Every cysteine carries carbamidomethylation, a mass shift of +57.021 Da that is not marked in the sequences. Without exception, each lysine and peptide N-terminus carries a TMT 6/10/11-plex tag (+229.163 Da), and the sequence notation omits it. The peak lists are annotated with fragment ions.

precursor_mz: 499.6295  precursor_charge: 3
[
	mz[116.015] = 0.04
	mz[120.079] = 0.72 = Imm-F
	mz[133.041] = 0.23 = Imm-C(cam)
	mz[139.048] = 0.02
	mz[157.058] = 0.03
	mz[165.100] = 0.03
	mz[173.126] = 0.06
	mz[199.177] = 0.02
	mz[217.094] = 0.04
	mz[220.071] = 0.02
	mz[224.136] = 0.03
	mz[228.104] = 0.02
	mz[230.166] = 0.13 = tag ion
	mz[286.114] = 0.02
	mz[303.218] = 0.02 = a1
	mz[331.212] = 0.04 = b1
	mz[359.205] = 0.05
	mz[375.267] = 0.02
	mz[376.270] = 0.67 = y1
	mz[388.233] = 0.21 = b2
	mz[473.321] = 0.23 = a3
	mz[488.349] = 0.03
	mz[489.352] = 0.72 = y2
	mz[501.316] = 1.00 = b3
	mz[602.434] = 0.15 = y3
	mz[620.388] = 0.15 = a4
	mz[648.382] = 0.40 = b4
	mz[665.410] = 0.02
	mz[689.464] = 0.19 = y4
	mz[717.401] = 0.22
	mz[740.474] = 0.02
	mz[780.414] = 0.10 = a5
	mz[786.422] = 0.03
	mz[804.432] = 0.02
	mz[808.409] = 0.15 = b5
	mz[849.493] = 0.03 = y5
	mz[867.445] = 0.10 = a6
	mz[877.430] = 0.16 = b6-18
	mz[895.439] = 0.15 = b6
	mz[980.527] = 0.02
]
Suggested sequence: TGLFCSLIK, 99%
Formula: C63[13C]8H119N13[15N]2O17S; Error: -11.4 ppm; Intensity explained: 88%; Protein: Diacylglycerol kinase beta (Dgkb, Q6NS52); Position in protein: 786-794; Protein's organism: Mus musculus; Order taken from the database: none

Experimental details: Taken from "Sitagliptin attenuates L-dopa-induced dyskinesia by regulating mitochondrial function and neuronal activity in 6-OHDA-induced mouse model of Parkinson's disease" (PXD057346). Organism: Mus musculus. Conditions of this sample: run type: fraction series; material: striatum; mixed conditions: vehicle + L-dopa and sitagliptin + L-dopa; fraction: fraction 09. Digestion protease: trypsin. The spectra come from Orbitrap Exploris 240, and fragmentation was by HCD.